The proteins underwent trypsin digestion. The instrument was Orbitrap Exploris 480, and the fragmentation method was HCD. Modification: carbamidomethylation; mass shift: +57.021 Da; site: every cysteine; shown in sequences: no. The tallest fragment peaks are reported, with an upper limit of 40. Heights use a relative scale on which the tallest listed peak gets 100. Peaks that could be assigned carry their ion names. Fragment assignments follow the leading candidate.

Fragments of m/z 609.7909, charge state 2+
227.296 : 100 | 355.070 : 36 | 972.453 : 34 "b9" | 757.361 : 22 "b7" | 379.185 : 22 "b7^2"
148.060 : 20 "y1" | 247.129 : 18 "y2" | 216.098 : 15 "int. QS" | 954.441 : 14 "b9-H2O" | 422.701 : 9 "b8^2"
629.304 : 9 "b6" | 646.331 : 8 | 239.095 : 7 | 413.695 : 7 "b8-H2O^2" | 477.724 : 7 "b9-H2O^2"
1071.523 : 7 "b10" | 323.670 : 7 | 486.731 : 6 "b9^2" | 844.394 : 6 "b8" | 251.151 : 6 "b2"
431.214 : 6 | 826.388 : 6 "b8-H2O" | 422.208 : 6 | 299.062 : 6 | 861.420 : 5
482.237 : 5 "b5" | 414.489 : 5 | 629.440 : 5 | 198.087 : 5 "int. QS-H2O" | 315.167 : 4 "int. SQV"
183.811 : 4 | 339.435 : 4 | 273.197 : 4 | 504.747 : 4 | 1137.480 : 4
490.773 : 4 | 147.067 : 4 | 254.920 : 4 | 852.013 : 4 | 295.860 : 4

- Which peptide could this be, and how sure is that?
  IHSGSFQSQVE (confidence 99%)

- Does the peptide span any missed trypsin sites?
  No.

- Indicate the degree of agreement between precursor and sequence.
  Expected m/z 609.7911; deviation -0.3 ppm.

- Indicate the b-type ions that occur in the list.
  b2, b5, b6, b7, b8, b9 and b10.